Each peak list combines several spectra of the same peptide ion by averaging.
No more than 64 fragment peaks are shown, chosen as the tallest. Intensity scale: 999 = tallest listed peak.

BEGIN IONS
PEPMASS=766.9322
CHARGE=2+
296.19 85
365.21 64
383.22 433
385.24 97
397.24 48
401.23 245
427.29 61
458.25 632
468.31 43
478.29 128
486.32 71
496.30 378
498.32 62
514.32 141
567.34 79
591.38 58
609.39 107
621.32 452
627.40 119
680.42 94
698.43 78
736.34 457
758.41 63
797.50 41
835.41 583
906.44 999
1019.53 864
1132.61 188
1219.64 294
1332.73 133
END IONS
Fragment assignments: y4 (458.25) | y5 (621.32) | y6 (736.34) | y7 (835.41) | y8 (906.44) | y9 (1019.53) | y10 (1132.61) | y11 (1219.64) | y12 (1332.73) | b4 (401.23) | b5 (514.32) | b6 (627.40) | b7 (698.43) | b8 (797.50) | b3-18 (296.19) | b4-18 (383.22) | b5-18 (496.30) | b6-18 (609.39) | b7-18 (680.42) | a5 (486.32) | precursor-17^2 (758.41) | int(SILA) (385.24) | int(LSIL) (427.29)
Candidates, best first:
1. TVLSILAVDYPVDK, 0.99
Modified residues: none
Chemical formula: C71H117N15O22
Order not fixed by the main ion series: T1-V2, P11-K14

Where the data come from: Organism: Zea mays. Fragmented using CID.